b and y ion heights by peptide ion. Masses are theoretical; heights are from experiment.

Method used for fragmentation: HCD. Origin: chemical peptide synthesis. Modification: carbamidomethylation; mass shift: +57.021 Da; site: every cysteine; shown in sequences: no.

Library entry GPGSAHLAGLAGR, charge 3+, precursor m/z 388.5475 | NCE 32
152.092: 3 y3^2 / 155.081: 131 b2 / 175.119: 82 y1 / 208.634: 3 y4^2 / 212.103: 16 b3 / 232.140: 47 y2 / 254.119: 22 b6^2 / 272.664: 1 y6^2
299.135: 4 b4 / 303.178: 155 y3 / 310.661: 6 b7^2 / 329.206: 3 y7^2 / 346.180: 19 b8^2 / 370.172: 5 b5 / 397.735: 224 y8^2 / 416.262: 62 y4
433.254: 41 y9^2 / 473.283: 554 y5 / 476.770: 27 y10^2 / 495.262: 2 b12^2 / 505.281: 243 y11^2 / 507.231: 60 b6 / 544.320: 999 y6 / 553.807: 11 y12^2
620.315: 5 b7 / 657.404: 479 y7 / 691.352: 8 b8 / 748.374: 8 b9 / 794.463: 53 y8 / 865.500: 9 y9 / 952.532: 2 y10

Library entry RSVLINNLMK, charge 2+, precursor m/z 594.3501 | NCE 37
147.113: 317 y1 / 244.140: 16 b2 / 278.153: 275 y2 / 285.192: 28 b5^2 / 342.214: 35 b6^2 / 343.209: 47 b3 / 391.237: 48 y3 / 399.235: 136 b7^2
455.777: 35 b8^2 / 456.293: 335 b4 / 505.280: 26 y4 / 569.377: 317 b5 / 619.323: 30 y5 / 683.420: 498 b6 / 732.407: 13 y6 / 797.463: 999 b7
845.491: 12 y7 / 910.547: 289 b8 / 1041.587: 128 b9

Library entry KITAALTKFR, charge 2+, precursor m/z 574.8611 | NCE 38
175.119: 223 y1 / 242.186: 88 b2 / 322.187: 52 y2 / 332.711: 13 y5^2 / 343.234: 35 b3 / 368.229: 23 y6^2 / 403.748: 22 y7^2 / 414.271: 18 b4
450.282: 54 y3 / 454.272: 56 y8^2 / 485.308: 18 b5 / 510.814: 7 y9^2 / 551.330: 146 y4 / 598.392: 6 b6 / 664.414: 165 y5 / 699.440: 5 b7
735.451: 270 y6 / 806.488: 295 y7 / 907.536: 999 y8 / 1020.620: 256 y9

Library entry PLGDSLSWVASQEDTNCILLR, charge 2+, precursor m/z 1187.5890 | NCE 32
175.119: 159 y1 / 211.144: 122 b2 / 268.166: 67 b3 / 288.203: 129 y2 / 383.193: 561 b4 / 401.287: 147 y3 / 470.225: 175 b5 / 583.309: 107 b6
670.341: 132 b7 / 674.402: 53 y5 / 788.445: 78 y6 / 856.420: 99 b8 / 889.492: 310 y7 / 955.488: 111 b9 / 1004.519: 161 y8 / 1133.562: 203 y9
1261.620: 163 y10 / 1348.653: 471 y11 / 1419.690: 999 y12 / 1518.758: 475 y13 / 1704.837: 162 y14 / 1791.869: 159 y15

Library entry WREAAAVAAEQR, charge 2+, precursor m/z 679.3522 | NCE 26
175.119: 226 y1 / 303.178: 999 y2 / 343.188: 180 b2 / 428.227: 37 b8^2 / 432.220: 22 y3 / 463.746: 28 b9^2 / 472.230: 76 b3 / 503.257: 24 y4
528.267: 16 b10^2 / 543.267: 19 b4 / 574.294: 86 y5 / 586.313: 55 y11^2 / 673.363: 71 y6 / 685.342: 48 b6 / 744.400: 91 y7 / 784.410: 83 b7
815.437: 74 y8 / 855.447: 81 b8 / 886.474: 133 y9 / 926.484: 98 b9 / 1015.517: 223 y10 / 1055.527: 607 b10 / 1183.585: 128 b11

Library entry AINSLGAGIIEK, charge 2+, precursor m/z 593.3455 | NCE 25
147.113: 33 y1 / 185.128: 289 b2 / 276.155: 72 y2 / 299.171: 134 b3 / 386.203: 162 b4 / 389.239: 79 y3 / 400.747: 5 y8^2 / 444.263: 9 y9^2
499.287: 63 b5 / 501.285: 80 y10^2 / 502.324: 19 y4 / 556.309: 13 b6 / 557.827: 17 y11^2 / 559.345: 120 y5 / 627.346: 16 b7 / 630.382: 97 y6
684.367: 12 b8 / 687.404: 999 y7 / 797.452: 17 b9 / 800.488: 242 y8 / 887.520: 239 y9 / 910.536: 9 b10 / 1001.563: 557 y10 / 1039.578: 7 b11
1114.647: 2 y11